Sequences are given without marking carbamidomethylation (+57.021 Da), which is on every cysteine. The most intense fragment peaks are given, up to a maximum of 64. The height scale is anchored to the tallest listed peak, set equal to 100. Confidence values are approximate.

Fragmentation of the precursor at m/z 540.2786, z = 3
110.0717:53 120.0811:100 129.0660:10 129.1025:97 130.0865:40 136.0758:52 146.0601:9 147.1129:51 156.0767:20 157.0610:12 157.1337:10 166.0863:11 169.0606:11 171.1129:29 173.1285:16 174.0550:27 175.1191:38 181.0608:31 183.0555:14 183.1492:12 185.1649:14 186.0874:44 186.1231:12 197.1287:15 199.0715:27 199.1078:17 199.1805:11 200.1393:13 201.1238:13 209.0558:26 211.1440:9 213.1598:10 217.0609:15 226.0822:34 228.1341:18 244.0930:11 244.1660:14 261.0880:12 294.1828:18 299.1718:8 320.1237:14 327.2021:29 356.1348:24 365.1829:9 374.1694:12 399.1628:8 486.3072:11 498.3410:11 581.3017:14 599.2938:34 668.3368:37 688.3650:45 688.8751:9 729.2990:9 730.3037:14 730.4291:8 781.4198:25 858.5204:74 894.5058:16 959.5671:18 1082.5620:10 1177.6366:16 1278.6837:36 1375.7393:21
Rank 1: ENPTW(diox)TPTRPLFK (90%)
Mods: dioxidation on W5; Precursor error: -0.7 ppm; Backbone bonds with an ion: 7 of 12; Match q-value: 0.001
Assigned peaks:
110.0717 53 ?
120.0811 100 imm F
129.0660 10 ?
129.1025 97 y1-H2O
130.0865 40 y1-NH3
136.0758 52 ?
146.0601 9 ?
147.1129 51 y1
156.0767 20 ?
157.0610 12 ?
157.1337 10 ?
166.0863 11 ?
169.0606 11 ?
171.1129 29 ?
173.1285 16 ?
174.0550 27 ?
175.1191 38 ?
181.0608 31 ?
183.0555 14 ?
183.1492 12 ?
185.1649 14 ?
186.0874 44 ?
186.1231 12 ?
197.1287 15 ?
199.0715 27 ?
199.1078 17 ?
199.1805 11 ?
200.1393 13 ?
201.1238 13 ?
209.0558 26 ?
211.1440 9 ?
213.1598 10 ?
217.0609 15 ?
226.0822 34 b2-H2O
228.1341 18 ?
244.0930 11 b2
244.1660 14 ?
261.0880 12 ?
294.1828 18 y2
299.1718 8 ?
320.1237 14 ?
327.2021 29 ?
356.1348 24 ?
365.1829 9 ?
374.1694 12 ?
399.1628 8 ?
486.3072 11 y4-H2O
498.3410 11 ?
581.3017 14 ?
599.2938 34 ?
668.3368 37 ?
688.3650 45 ?
688.8751 9 ?
729.2990 9 ?
730.3037 14 ?
730.4291 8 ?
781.4198 25 ?
858.5204 74 y7
894.5058 16 ?
959.5671 18 y8
1082.5620 10 ?
1177.6366 16 y9
1278.6837 36 y10
1375.7393 21 y11

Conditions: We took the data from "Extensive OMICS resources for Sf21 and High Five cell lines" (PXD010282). The study's record names Spodoptera frugiperda and Trichoplusia ni. Recorded for this sample: strain: Sf21; material: cells; extract: tryptic peptides, high pH reversed-phase prefractionated; method: MaxQuant Andromeda peak list, HCD FTMS. The proteins underwent trypsin digestion. Fragment m/z values are singly charged equivalents where a charge could be assigned, and as recorded otherwise.